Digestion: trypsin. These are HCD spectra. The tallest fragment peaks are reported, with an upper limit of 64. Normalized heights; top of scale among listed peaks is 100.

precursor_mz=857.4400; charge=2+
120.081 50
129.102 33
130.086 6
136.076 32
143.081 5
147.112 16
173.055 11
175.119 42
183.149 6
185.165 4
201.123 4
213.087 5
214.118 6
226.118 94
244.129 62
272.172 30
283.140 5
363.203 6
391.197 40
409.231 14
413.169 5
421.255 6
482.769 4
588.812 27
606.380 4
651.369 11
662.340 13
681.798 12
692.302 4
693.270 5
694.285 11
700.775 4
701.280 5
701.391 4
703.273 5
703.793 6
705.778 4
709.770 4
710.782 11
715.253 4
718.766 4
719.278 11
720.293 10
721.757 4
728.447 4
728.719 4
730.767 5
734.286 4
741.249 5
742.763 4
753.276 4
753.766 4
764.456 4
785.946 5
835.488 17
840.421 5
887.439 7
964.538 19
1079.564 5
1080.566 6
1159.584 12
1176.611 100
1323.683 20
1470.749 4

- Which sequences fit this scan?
  (carb)-SLFFPDEAINKHPR
How sure: 0.99
Other contenders: none in contention

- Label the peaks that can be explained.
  {"y10+": 1176.611, "b2-H2O+": 226.118, "b2+": 244.129, "imm(F)": 120.081, "y1+": 175.119, "b3+": 391.197, "y2+": 272.172, "y10++": 588.812, "y11+": 1323.683, "y8+": 964.538, "y7+": 835.488, "y3+": 409.231, "y11++": 662.340, "y10-NH3+": 1159.584, "y5+": 651.369, "a3+": 363.203, "y9+ M+1": 1080.566, "y9+": 1079.564, "internal-PDEA": 413.169, "internal-PD": 213.087, "y6+": 764.456, "y8++": 482.769, "y12+": 1470.749}

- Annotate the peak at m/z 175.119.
  For m/z 175.119, the assignment is y1+: the last residue (R), charge 1+.